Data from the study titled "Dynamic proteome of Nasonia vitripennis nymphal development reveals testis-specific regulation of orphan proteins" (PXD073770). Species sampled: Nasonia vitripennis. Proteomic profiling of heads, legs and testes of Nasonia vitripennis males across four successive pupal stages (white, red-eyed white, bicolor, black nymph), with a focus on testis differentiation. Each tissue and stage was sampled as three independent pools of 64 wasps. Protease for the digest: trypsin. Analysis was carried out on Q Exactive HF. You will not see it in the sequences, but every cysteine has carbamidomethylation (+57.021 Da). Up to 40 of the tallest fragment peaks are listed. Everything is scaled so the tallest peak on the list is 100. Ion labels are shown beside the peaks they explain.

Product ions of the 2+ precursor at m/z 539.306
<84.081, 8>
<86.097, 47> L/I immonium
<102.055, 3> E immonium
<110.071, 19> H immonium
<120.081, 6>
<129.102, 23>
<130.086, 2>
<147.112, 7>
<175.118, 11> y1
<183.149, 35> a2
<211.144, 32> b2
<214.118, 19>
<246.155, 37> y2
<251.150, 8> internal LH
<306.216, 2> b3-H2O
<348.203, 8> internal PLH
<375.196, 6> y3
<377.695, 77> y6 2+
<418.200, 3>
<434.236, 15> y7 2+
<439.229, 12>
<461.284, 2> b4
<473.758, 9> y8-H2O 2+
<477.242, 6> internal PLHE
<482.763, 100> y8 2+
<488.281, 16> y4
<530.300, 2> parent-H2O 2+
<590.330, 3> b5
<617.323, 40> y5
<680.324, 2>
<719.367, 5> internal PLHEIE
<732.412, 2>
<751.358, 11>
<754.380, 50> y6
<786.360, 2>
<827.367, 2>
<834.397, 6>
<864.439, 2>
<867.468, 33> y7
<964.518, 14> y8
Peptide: IPLHEIEAR (prob. 99%)
PTMs: none | Molecular formula: C48H80N14O14 | Calculated mass: 1076.5978 Da | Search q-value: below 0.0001 | From protein: Mitochondrial-processing peptidase subunit beta (100115333, A0A7M6UG10) | Protein positions: 421-429